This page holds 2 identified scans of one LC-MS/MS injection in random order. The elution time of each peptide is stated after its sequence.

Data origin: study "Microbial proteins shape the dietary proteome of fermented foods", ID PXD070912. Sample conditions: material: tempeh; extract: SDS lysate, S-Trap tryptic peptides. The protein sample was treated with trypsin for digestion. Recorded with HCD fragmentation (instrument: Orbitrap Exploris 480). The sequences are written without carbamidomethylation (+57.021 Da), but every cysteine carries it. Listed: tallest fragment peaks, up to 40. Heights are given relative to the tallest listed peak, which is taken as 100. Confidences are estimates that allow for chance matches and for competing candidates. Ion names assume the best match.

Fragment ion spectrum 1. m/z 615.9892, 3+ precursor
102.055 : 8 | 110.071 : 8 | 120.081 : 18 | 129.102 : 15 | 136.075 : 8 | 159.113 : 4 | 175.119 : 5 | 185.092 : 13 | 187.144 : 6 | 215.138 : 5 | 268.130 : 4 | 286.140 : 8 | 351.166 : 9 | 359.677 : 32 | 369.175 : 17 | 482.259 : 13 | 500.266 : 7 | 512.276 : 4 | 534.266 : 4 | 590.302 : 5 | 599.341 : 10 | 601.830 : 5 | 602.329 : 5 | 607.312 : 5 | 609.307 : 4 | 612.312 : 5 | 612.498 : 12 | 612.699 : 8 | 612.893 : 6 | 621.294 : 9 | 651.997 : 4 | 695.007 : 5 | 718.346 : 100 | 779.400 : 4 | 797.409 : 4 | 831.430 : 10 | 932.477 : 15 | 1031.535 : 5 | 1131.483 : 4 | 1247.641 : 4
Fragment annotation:
718.346 y7
359.677 y7++
369.175 b4-H2O
932.477 y9
185.092 b2
482.259 b5-H2O
831.430 y8
599.341 b6
621.294 y6
351.166 y7-NH3++
102.055 imm. E
286.140 b3
500.266 b5
187.144 internal TL-CO
215.138 internal TL
175.119 y1
797.409 b8-H2O
268.130 b3-H2O
534.266 y5
Peptide call: [+42.0106]-AATTLVSEVTLPSSSGQR
Certainty: secure
Elution time: 98.8 minutes

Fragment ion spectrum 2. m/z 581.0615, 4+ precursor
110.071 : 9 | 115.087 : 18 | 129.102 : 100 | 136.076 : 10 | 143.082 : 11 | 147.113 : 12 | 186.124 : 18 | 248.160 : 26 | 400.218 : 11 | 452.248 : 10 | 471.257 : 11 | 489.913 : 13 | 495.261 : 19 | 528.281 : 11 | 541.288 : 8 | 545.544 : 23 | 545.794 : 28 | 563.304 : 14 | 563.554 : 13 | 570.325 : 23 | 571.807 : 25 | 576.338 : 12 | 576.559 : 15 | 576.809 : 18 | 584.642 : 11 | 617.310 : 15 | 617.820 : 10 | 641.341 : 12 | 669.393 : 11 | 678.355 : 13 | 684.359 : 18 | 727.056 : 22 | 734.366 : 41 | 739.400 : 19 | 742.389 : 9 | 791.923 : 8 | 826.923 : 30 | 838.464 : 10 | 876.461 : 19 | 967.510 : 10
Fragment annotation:
129.102 y1-H2O
734.366 y12++
826.923 y14++
545.794 y19++++ isotope
248.160 y2
545.544 y19++++
570.325 b6
727.056 y19+++
739.400 y6
495.261 b14+++
876.461 y15++
115.087 a2
684.359 y18+++
186.124 internal GK
576.809 precursor-NH3++++
576.559 precursor-H2O++++
617.310 y10++
563.304 y20++++
563.554 y20++++ isotope
489.913 y12+++
147.113 y1
641.341 y17+++
576.338 y5
471.257 b5
669.393 b7
528.281 b15+++
584.642 y15+++
400.218 b4
143.082 b2
136.076 imm. Y
452.248 b13+++
967.510 y8
838.464 y7
110.071 imm. H
742.389 b14++
791.923 b15++
Peptide call: AAKEAVVGKPHHEEVYAKETK
Certainty: secure
Elution time: 32.9 minutes